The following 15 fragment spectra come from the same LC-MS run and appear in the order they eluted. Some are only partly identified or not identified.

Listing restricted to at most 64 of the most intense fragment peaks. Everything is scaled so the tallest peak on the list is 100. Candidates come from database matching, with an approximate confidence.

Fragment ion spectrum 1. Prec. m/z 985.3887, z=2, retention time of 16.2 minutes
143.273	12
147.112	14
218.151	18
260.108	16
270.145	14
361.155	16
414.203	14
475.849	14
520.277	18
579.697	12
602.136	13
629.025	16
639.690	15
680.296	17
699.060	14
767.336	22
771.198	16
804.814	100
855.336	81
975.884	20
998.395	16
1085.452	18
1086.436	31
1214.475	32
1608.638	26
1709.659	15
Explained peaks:
147.112  y1
218.151  y2
520.277  y5
680.296  y6
767.336  y7
998.395  y9
1085.452  y10
1214.475  y11
1608.638  y14
804.814  y14 2+
1709.659  y15
855.336  y15 2+
260.108  b2
361.155  b3
975.884  prec-H2O 2+
Assignment: VC(+57.02)TPC(+57.02)HESC(+57.02)ASC(+57.02)STNAK at M+1 (99%)
Elemental formula: C74H121N25O30S4; Cleavages seen: 10 of 16; Stretches of unproven order: V1-C2, P4-H6, C9-A10, S13-N15

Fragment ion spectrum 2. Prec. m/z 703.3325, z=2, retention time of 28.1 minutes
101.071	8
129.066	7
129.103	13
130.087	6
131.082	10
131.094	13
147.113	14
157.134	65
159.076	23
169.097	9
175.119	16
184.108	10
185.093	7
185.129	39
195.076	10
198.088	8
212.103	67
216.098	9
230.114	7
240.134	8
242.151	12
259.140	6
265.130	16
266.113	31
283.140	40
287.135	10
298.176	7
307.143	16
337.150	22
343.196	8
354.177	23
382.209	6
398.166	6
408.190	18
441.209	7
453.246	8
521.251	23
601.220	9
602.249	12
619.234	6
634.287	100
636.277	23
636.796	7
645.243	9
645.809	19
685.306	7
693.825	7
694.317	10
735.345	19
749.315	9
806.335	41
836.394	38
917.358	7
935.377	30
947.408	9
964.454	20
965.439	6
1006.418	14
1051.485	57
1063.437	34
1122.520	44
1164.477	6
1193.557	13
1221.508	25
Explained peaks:
175.119  y1
521.251  y4
636.277  y5
735.345  y6
836.394  y7
964.454  y8
1051.485  y9
1122.520  y10
1193.557  y11
645.809  y12 2+
212.103  b2
283.140  b3
354.177  b4
441.209  b5
195.076  b2-NH3
265.130  b3-H2O
266.113  b3-NH3
337.150  b4-NH3
184.108  a2
693.825  prec-H2O 2+
694.317  prec-NH3 2+
131.082  int(AS-CO)
159.076  int(AS)
169.097  int(PA)
198.088  int(SQ-H2O)
216.098  int(SQ)
230.114  int(QT)
240.134  int(PAA)
287.135  int(ASQ)
101.071  immonium Q
Assignment: NPAASQTVDSC(+57.02)VR at M+1 (99%)
Elemental formula: C55H93N19O22S; Cleavages seen: 10 of 12; Stretches of unproven order: S10-V12

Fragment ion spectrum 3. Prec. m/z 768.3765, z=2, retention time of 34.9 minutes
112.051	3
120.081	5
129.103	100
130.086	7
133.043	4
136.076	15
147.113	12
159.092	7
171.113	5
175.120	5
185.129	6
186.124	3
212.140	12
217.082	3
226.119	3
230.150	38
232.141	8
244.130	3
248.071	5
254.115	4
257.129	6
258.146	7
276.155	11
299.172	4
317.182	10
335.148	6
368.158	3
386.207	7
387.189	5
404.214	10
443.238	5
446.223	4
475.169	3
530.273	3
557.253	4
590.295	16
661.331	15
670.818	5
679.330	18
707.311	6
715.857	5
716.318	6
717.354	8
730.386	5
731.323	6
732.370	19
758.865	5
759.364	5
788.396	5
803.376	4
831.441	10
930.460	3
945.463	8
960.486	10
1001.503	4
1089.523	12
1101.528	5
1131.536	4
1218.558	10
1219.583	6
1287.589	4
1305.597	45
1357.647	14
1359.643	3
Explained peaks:
147.113  y1
276.155  y2
404.214  y3
590.295  y4
661.331  y5
732.370  y6
831.441  y7
960.486  y8
1089.523  y9
1218.558  y10
1305.597  y11
717.354  y12 2+
230.150  b2
317.182  b3
446.223  b4
803.376  b7
945.463  b9
1131.536  b10
129.103  y1-H2O
130.086  y1-NH3
258.146  y2-H2O
386.207  y3-H2O
387.189  y3-NH3
1287.589  y11-H2O
212.140  b2-H2O
299.172  b3-H2O
557.253  b5-H2O
758.865  prec-H2O 2+
759.364  prec-NH3 2+
171.113  int(VA)
217.082  int(SE)
475.169  int(SEEE)
159.092  immonium W
Assignment: TKSEEEVAAWQEK at M+1 (99%)
Elemental formula: C66H103N17O25; Cleavages seen: 12 of 12; Stretches of unproven order: none

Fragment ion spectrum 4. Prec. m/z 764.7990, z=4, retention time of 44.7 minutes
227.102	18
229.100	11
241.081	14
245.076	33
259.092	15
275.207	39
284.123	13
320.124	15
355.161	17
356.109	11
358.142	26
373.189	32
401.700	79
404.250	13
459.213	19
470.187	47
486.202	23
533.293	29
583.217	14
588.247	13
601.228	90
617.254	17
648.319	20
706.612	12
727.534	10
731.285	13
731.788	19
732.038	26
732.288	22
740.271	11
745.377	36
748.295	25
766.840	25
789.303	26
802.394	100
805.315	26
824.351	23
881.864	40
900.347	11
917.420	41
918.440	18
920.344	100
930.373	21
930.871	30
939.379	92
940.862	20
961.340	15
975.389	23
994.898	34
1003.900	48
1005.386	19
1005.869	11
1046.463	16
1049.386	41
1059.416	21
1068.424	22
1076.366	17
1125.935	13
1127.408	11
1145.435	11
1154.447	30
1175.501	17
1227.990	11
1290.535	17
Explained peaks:
275.207  y2
404.250  y3
533.293  y4
648.319  y5
745.377  y6
373.189  y6 2+
802.394  y7
401.700  y7 2+
917.420  y8
459.213  y8 2+
1046.463  y9
1175.501  y10
1290.535  y11
766.840  y13 2+
824.351  y14 2+
881.864  y15 2+
939.379  y16 2+
1003.900  y17 2+
1068.424  y18 2+
1125.935  y19 2+
1154.447  y20 2+
1227.990  y21 2+
975.389  y26 3+
731.788  y26 4+
229.100  b2
358.142  b3
486.202  b5
601.228  b6
748.295  b7
805.315  b8
920.344  b9
1049.386  b10
930.373  y16-H2O 2+
930.871  y16-NH3 2+
994.898  y17-H2O 2+
1059.416  y18-H2O 2+
1145.435  y20-H2O 2+
583.217  b6-H2O
227.102  int(PE)
241.081  int(EE-H2O)
245.076  int(DE)
259.092  int(EE)
284.123  int(PEG)
320.124  int(DFG)
355.161  int(PEGA)
470.187  int(PEGAD)
617.254  int(PEGADF)
732.038  y26 4+ iso1
732.288  y26 4+ iso2
Assignment: MPEGADFGDEEDDDNKDEEDGPDEEKK at M+1 (99%)
Elemental formula: C122H179N31O59S; Cleavages seen: 23 of 26; Stretches of unproven order: G4-A5, N15-K16

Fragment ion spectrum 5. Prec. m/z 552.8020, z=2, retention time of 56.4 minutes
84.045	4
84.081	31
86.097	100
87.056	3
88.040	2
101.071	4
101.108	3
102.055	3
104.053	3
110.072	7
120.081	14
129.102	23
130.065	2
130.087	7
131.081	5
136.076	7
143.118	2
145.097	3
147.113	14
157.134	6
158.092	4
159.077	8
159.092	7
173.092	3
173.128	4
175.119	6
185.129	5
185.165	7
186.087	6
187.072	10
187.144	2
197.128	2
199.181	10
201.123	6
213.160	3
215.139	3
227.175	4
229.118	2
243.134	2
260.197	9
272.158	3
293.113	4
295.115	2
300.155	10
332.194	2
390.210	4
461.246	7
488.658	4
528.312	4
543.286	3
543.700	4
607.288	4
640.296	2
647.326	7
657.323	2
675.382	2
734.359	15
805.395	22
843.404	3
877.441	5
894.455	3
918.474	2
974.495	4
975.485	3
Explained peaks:
147.113  y1
260.197  y2
974.495  y8
543.286  b5
657.323  b6
843.404  b7
129.102  y1-H2O
130.087  y1-NH3
640.296  b6-NH3
101.108  a1
300.155  int(DLA)
84.081  immonium K-NH3
86.097  immonium L/I
87.056  immonium N
88.040  immonium D
159.092  immonium W
Assignment: KDDLANWIK at M+2 (75%); else something else (25%)

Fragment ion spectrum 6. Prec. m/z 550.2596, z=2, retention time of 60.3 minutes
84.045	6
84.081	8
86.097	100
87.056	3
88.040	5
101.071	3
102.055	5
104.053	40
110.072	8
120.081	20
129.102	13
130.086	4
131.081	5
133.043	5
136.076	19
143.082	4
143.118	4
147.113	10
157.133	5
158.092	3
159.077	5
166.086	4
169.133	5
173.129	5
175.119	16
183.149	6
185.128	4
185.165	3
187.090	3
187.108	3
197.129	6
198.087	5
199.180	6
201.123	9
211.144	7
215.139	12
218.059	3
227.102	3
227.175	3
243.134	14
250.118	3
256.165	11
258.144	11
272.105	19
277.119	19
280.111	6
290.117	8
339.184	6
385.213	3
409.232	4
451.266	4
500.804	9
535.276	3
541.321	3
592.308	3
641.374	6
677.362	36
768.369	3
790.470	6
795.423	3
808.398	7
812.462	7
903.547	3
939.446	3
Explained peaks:
175.119  y1
451.266  y3
677.362  y5
339.184  y5 2+
808.398  y6
939.446  y7
159.077  b2
290.117  b3
158.092  y1-NH3
272.105  b3-H2O
131.081  a2
227.102  int(PE)
84.045  immonium E-H2O
86.097  immonium L/I
102.055  immonium E
104.053  immonium M
136.076  immonium Y
Assignment: ASMMPEYLR at M+2 (90%)
Elemental formula: C47H76N12O14S2; Cleavages seen: 5 of 8; Stretches of unproven order: A1-S2, P5-E6, Y7-L8

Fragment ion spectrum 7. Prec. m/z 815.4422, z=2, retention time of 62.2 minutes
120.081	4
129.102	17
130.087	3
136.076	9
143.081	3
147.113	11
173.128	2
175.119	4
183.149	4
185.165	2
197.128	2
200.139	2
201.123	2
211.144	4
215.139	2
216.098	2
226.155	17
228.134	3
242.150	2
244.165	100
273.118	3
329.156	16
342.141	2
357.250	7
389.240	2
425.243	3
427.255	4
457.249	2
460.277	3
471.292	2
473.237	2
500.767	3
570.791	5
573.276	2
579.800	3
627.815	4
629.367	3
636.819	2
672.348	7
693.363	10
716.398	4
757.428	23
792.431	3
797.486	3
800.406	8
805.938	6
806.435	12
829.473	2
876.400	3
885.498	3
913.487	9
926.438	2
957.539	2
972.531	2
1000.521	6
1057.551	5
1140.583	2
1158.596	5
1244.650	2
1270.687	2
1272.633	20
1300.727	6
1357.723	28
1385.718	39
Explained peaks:
147.113  y1
244.165  y2
357.250  y3
471.292  y4
629.367  y6
716.398  y7
829.473  y8
957.539  y9
1300.727  y12
757.428  y14 2+
329.156  b3
573.276  b5
672.348  b6
800.406  b7
913.487  b8
457.249  b8 2+
1000.521  b9
500.767  b9 2+
1057.551  b10
1158.596  b11
579.800  b11 2+
1272.633  b12
636.819  b12 2+
1385.718  b13
693.363  b13 2+
129.102  y1-H2O
130.087  y1-NH3
226.155  y2-H2O
1140.583  b11-H2O
570.791  b11-H2O 2+
627.815  b12-H2O 2+
885.498  a8
972.531  a9
1357.723  a13
805.938  prec-H2O 2+
806.435  prec-NH3 2+
173.128  int(LS-CO)
183.149  int(LP-CO)
200.139  int(VQ-CO)
201.123  int(LS)
211.144  int(LP)
216.098  int(TN)
228.134  int(VQ)
242.150  int(QL)
273.118  int(GTN)
120.081  immonium F
Assignment: DGRPFVQLSGTNLPK at M+1 (99%)
Elemental formula: C72H117N21O22; Cleavages seen: 12 of 14; Stretches of unproven order: G2-R3, P4-F5

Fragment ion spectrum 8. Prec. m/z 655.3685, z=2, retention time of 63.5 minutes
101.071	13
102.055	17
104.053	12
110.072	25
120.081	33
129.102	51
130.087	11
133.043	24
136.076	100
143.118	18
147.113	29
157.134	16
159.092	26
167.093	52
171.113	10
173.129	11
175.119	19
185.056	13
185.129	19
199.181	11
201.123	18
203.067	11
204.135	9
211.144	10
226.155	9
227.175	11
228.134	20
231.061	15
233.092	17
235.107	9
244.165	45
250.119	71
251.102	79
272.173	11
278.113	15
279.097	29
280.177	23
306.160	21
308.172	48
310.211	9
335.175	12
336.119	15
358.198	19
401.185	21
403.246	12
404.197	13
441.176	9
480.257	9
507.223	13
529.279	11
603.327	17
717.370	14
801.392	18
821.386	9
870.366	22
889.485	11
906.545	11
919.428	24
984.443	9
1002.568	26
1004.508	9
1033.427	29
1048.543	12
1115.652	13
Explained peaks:
147.113  y1
244.165  y2
404.197  y3
889.485  y8
1002.568  y9
1115.652  y10
308.172  b2
906.545  b8
129.102  y1-H2O
130.087  y1-NH3
226.155  y2-H2O
403.246  b3-H2O
167.093  a1
280.177  a2
110.072  immonium H
133.043  immonium C(cam)
Assignment: H(+57.02)LLTISALC(+57.02)PK (70%); else (+57.02)-HLLTISALC(+57.02)PK (20%)
The doubt is over which residue is modified.

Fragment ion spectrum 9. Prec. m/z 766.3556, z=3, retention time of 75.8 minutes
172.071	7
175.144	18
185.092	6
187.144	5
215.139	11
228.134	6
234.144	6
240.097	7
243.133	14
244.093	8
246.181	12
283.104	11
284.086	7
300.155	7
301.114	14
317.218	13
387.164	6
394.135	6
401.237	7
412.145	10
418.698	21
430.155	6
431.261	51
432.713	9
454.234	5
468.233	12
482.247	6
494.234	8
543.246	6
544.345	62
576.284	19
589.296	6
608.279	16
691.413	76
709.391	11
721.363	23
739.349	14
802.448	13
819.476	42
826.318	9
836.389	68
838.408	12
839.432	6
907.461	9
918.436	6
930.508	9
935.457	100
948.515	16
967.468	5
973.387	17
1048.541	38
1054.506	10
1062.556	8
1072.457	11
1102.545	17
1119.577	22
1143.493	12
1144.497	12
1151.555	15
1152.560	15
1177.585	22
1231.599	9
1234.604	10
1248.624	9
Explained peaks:
234.144  y2
709.391  y7
967.468  y9
1054.506  y10
1151.555  y11
576.284  y11 2+
826.318  b7
973.387  b8
1072.457  b9
1143.493  b10
401.237  y4-NH3
1144.497  b10 iso1
1152.560  y11 iso1
Assignment: SEDEHLDFVAPSEEGYAALSK at M+3 (90%)
Elemental formula: C100H148N24O38; Cleavages seen: 8 of 20; Stretches of unproven order: S1-D7, G15-L19, S20-K21

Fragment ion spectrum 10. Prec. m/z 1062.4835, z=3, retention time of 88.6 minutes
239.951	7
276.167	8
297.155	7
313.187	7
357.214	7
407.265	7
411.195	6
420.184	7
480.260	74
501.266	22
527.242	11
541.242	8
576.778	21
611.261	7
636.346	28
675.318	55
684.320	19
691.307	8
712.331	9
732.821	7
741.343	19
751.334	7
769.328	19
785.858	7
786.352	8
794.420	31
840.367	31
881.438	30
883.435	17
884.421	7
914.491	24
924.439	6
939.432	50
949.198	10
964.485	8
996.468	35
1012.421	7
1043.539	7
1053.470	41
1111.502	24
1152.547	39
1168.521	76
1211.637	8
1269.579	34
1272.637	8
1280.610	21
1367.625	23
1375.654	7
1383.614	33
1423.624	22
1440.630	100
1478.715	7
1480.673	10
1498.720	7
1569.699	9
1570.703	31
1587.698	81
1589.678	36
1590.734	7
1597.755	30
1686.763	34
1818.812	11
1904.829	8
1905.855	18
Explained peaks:
276.167  y2
480.260  y4
636.346  y6
794.420  y8
881.438  y9
996.468  y10
1111.502  y11
1168.521  y12
1269.579  y13
1383.614  y14
1440.630  y15
1587.698  y16
1686.763  y17
1904.829  y19
611.261  b5
769.328  b7
840.367  b8
939.432  b9
1053.470  b10
527.242  b10 2+
1152.547  b11
576.778  b11 2+
1280.610  b12
1367.625  b13
684.320  b13 2+
1597.755  b15
1423.624  y15-NH3
1569.699  y16-H2O
675.318  b13-H2O 2+
1480.673  b14-H2O
313.187  int(VNV)
420.184  int(FGNT)
1570.703  y16-H2O iso1
Assignment: LDHNMGTAVNVQSMVFGNTGDDSGTGVGFTR at M+1 (99%)
Elemental formula: C132H206N40O48S2; Cleavages seen: 21 of 30; Stretches of unproven order: L1-M5, G6-T7, G24-T25, G26-V27, G28-F29, T30-R31

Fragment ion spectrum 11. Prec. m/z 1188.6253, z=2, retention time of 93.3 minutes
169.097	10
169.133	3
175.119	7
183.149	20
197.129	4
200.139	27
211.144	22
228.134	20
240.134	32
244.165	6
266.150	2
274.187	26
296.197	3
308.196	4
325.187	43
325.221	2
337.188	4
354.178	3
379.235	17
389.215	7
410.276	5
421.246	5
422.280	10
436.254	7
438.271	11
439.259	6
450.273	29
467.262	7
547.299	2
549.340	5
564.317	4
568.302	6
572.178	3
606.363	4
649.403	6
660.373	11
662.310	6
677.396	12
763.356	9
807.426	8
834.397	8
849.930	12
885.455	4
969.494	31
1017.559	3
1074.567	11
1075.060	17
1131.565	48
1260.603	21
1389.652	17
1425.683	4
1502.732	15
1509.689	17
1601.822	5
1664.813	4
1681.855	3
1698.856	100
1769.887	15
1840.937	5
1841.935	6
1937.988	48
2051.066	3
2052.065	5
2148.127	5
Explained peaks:
175.119  y1
274.187  y2
389.215  y3
662.310  y6
763.356  y7
834.397  y8
1131.565  y11
1260.603  y12
1389.652  y13
1502.732  y14
1698.856  y16
849.930  y16 2+
1769.887  y17
885.455  y17 2+
1840.937  y18
1937.988  y19
969.494  y19 2+
2051.066  y20
2148.127  y21
1074.567  y21 2+
228.134  b2
325.187  b3
438.271  b4
606.363  b6
677.396  b7
421.246  b4-NH3
660.373  b7-NH3
200.139  a2
410.276  a4
649.403  a7
169.097  int(PA)
169.133  int(PV-CO)
183.149  int(LP-CO)
197.129  int(PV)
211.144  int(LP)
240.134  int(PAA)
308.196  int(PLP)
337.188  int(PAAP)
379.235  int(PLPA)
436.254  int(PAAPV)
450.273  int(PLPAA)
549.340  int(PAAPVL)
568.302  int(PVLEE)
1075.060  y21 2+ iso1
1841.935  y18 iso1
2052.065  y20 iso1
Assignment: NLPLPAAPVLEEPSLATGTDDVR at M+1 (99%)
Elemental formula: C104H171N27O36; Cleavages seen: 16 of 22; Stretches of unproven order: N1-L2, P8-V9, P13-L15, G18-D20

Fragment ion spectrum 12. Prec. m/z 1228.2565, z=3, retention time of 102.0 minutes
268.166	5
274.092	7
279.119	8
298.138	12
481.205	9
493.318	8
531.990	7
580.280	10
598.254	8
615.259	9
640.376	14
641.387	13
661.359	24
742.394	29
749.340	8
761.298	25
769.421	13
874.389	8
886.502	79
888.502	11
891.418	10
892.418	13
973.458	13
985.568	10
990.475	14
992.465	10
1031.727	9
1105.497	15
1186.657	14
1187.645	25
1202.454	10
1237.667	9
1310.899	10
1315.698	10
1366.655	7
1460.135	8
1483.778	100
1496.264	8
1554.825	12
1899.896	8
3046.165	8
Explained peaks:
661.359  y6
886.502  y8
985.568  y9
1186.657  y12
1315.698  y13
1483.778  y15
742.394  y15 2+
1554.825  y16
1899.896  y19
615.259  b5
891.418  b7
990.475  b8
1105.497  b9
761.298  b6-NH3
874.389  b7-NH3
973.458  b8-NH3
268.166  int(PVA)
298.138  int(PAE)
892.418  b7 iso1
Assignment: QIDEEYLVDYQSGQIDETAPAEGGSVPKPVAFEV at M+2 (90%)
Elemental formula: C163H246N38O59; Cleavages seen: 12 of 33; Stretches of unproven order: Q1-E5, Y6-L7, Y10-I15, D16-T18, P20-A21, G23-S25, P27-K28, P29-V34

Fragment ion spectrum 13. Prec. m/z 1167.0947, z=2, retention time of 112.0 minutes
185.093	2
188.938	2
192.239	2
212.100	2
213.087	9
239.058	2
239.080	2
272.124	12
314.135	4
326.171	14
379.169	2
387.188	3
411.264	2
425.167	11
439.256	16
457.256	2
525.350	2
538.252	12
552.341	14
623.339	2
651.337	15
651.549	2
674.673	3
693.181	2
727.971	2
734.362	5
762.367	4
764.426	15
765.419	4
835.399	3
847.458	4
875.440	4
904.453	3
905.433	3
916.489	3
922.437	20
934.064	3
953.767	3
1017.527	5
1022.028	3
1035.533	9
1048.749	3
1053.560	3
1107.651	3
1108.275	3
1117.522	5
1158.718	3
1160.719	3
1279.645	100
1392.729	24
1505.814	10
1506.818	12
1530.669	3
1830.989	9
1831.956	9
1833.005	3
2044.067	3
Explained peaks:
734.362  y6
835.399  y7
922.437  y8
1035.533  y9
1279.645  y11
1392.729  y12
1505.814  y13
1830.989  y16
1022.028  y18 2+
387.188  b4
1053.560  b10
1017.527  y9-H2O
272.124  b3-H2O
185.093  int(PD-CO)
213.087  int(PD)
314.135  int(TPD)
326.171  int(PDL)
425.167  int(PDPD)
439.256  int(PDLL)
538.252  int(PDPDL)
552.341  int(PDLLL)
651.337  int(PDPDLL)
1506.818  y13 iso1
Assignment: STTPDPDLLLPFISTTDIEEK at M+1 (99%)
Elemental formula: C104H166N22O38; Cleavages seen: 10 of 20; Stretches of unproven order: S1-T3, P6-L8, P11-F12, T16-K21

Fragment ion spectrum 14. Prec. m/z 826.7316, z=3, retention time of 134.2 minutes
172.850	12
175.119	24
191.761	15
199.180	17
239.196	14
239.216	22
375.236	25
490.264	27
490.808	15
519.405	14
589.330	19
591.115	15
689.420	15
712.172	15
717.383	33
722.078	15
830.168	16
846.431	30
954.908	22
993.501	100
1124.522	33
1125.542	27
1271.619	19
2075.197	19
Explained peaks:
175.119  y1
375.236  y3
490.264  y4
589.330  y5
717.383  y6
846.431  y7
993.501  y8
1124.522  y9
1271.619  y10
Assignment: MSADSSLTLLDAFMFEQVDSLR at M+2 (90%)
Elemental formula: C107H170N26O37S2; Cleavages seen: 9 of 21; Stretches of unproven order: M1-A12, S20-L21

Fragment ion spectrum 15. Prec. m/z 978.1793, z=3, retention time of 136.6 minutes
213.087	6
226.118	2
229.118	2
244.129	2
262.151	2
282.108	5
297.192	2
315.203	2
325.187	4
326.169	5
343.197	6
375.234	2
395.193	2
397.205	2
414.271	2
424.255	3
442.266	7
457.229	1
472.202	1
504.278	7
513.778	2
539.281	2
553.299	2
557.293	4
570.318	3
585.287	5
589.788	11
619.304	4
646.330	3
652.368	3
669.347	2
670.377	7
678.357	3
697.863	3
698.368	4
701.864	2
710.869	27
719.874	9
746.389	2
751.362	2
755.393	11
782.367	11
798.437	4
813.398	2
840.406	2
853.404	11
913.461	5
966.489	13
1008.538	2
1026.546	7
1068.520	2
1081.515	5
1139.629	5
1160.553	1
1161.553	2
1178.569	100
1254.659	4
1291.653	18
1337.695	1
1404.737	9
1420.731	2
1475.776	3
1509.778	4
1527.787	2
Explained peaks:
262.151  y2
375.234  y3
504.278  y4
619.304  y5
782.367  y6
853.404  y7
966.489  y8
1081.515  y9
1178.569  y10
589.788  y10 2+
1291.653  y11
646.330  y11 2+
1404.737  y12
1475.776  y13
244.129  b3
343.197  b4
442.266  b5
557.293  b6
670.377  b7
798.437  b8
913.461  b9
1026.546  b10
1139.629  b11
1254.659  b12
1527.787  b15
1160.553  y10-H2O
226.118  b3-H2O
325.187  b4-H2O
424.255  b5-H2O
539.281  b6-H2O
652.368  b7-H2O
1008.538  b10-H2O
1337.695  b13-H2O
1509.778  b15-H2O
315.203  a4
414.271  a5
213.087  int(PD)
229.118  int(DI)
326.169  int(LPD)
397.205  int(PDLA)
457.229  int(DILD)
472.202  int(DIQD)
1161.553  y10-H2O iso1
Assignment: VGSVVDIQDILDTTAILPDLAYDEISR at M+1 (99%)
Elemental formula: C129H211N31O46; Cleavages seen: 22 of 26; Stretches of unproven order: V1-S3, S26-R27

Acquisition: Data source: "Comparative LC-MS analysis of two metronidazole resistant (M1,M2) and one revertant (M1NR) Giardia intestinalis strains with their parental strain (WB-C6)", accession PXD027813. The sample was prepared from Giardia lamblia ATCC 50803. Trophozoites grown to 80% confluence in TYI-S-33, PBS-washed pellets lysed in octyl glucopyranoside/6 M urea, reduced, alkylated, on-filter trypsin digest; label-free 150 min C18 reversed-phase gradient on Q Exactive Plus Orbitrap. Sample conditions: material: trophozoite cells; medium: TYI-S-33; strain: WB-C6; genotype: parental, metronidazole sensitive. The peptides come from proteins digested with trypsin. Spectra from Q Exactive Plus, fragmentation method HCD.